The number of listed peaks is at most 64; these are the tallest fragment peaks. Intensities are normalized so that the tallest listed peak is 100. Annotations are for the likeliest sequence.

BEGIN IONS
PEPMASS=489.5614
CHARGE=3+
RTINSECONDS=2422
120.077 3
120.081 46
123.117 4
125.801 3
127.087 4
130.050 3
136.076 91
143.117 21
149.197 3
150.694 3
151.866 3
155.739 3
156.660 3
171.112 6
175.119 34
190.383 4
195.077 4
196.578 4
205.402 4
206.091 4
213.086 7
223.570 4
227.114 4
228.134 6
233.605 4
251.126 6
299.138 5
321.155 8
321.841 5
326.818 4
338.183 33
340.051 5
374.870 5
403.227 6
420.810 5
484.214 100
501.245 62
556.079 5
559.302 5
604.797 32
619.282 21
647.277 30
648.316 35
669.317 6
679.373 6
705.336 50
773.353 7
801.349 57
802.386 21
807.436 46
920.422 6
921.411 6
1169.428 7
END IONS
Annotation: 484.214 b4-H2O, 136.076 imm. Y, 501.245 y3, 801.349 b7-H2O, 705.336 y5, 120.081 imm. F, 648.316 y4, 175.119 y1, 338.183 y2, 604.797 y9++, 647.277 b5-H2O, 802.386 y6, 321.155 y2-NH3, 669.317 y10++, 251.126 y3++
Sequence: EESRYPGFYYR
Confidence: secure, 99%
Chemical formula: C68H91N17O20; Bonds covered: 8 of 10; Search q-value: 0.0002; From protein: Adenylyl-sulfate reductase subunit alpha (THSYN_16400, A0A2K8UBE1); Order not shown by the fragments: S3-Y5

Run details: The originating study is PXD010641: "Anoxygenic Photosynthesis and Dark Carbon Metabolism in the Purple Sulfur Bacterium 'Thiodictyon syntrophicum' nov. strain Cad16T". Origin (species): Candidatus Thiodictyon syntrophicum str. Cad16. Recorded for this sample: strain: Cad16T; genome: GCA_002813775.1; material: cells from in situ dialysis bag culture; medium: autotrophic Pfennig's medium II; setting: Lake Cadagno chemocline, in situ. Protein cleavage by trypsin. How were the spectra acquired? On Q Exactive, using HCD.